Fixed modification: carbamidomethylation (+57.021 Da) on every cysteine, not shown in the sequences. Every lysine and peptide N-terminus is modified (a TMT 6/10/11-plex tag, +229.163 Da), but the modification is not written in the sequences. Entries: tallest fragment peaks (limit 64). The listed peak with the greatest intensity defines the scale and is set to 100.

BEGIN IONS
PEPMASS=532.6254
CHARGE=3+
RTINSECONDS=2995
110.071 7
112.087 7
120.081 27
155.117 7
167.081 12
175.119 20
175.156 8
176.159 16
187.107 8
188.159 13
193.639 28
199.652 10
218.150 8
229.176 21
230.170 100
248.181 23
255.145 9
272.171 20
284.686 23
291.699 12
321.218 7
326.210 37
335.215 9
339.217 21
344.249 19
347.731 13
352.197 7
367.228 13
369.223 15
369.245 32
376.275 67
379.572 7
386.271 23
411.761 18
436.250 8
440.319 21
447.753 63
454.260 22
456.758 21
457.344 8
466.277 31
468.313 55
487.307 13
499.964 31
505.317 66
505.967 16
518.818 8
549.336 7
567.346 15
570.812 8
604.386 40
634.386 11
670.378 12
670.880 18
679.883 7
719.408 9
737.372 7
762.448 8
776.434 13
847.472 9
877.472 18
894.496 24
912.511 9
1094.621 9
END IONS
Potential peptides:
  RVPS[Phospho]AGDVEK - 99%
Modifications: phosphorylation on S4 | Chemical formula: C60[13C]8H117N16[15N]2O23P | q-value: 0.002 | Source protein: Mitochondrial import receptor subunit TOM34 (TOMM34, Q15785) | Protein positions: 183-192 | Observed mass: 1594.854 Da | Order not fixed by the main ion series: V2-P3
Ions assigned: 376.275 y(1), 505.317 y(2), 604.386 y(3), 719.408 y(4), 776.434 y(5), 847.472 y(6), 386.271 b(1), 193.639 b(1)²⁺, 291.699 b(3)²⁺, 487.307 y(2)-H2O, 468.313 b(2)-NH3, 326.210 b(4)-H3PO4²⁺, 894.496 b(7)-H3PO4, 447.753 b(7)-H3PO4²⁺, 457.344 a(2), 499.964 parent-H3PO4³⁺, 112.087 imm. R-NH3, 230.170 tag ion

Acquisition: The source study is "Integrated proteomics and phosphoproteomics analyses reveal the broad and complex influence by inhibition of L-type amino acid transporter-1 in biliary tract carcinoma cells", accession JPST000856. Sample from Homo sapiens. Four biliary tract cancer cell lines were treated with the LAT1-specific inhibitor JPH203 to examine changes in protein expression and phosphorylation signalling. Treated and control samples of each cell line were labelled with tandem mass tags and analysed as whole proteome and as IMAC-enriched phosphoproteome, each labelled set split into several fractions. Recorded for this sample: strain: KKU-213; material: biliary tract cancer cells; extract: IMAC phosphopeptide enrichment. Peptides were produced with trypsin as the protease. The instrument was Q Exactive.